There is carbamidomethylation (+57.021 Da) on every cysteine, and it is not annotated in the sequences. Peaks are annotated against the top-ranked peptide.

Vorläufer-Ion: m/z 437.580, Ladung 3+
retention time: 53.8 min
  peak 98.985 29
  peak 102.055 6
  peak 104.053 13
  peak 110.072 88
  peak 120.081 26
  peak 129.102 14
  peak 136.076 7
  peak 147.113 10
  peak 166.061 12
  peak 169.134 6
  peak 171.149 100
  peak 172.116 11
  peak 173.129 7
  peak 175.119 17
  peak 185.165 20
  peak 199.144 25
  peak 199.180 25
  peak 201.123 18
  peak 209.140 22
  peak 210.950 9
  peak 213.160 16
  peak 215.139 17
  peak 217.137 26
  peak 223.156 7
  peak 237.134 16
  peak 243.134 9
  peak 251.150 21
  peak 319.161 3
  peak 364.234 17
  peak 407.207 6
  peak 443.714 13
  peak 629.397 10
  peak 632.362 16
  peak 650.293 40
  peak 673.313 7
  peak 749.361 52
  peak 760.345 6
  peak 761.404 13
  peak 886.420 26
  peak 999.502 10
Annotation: 102.055: imm E | 104.053: imm M | 110.072: imm H | 171.149: a2 | 175.119: y1 | 185.165: internal-VI-CO | 199.144: b2 | 209.140: internal-HV-CO | 213.160: internal-VI | 223.156: internal-IH-CO | 237.134: internal-HV | 251.150: internal-IH | 364.234: internal-IIH | 407.207: y3 | 443.714: y7^2 | 650.293: y5 | 749.361: y6 | 886.420: y7 | 999.502: y8
Peptide candidates: {"VVIIHVNEMTR": "almost certain"}
Mods: none | Elemental formula: C57H99N17O16S | Precursor neutral mass: 1309.718 Da | Order not shown by the fragments: N7-E8, M9-T10

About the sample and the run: Proteolysis was carried out with trypsin. Run on Q Exactive.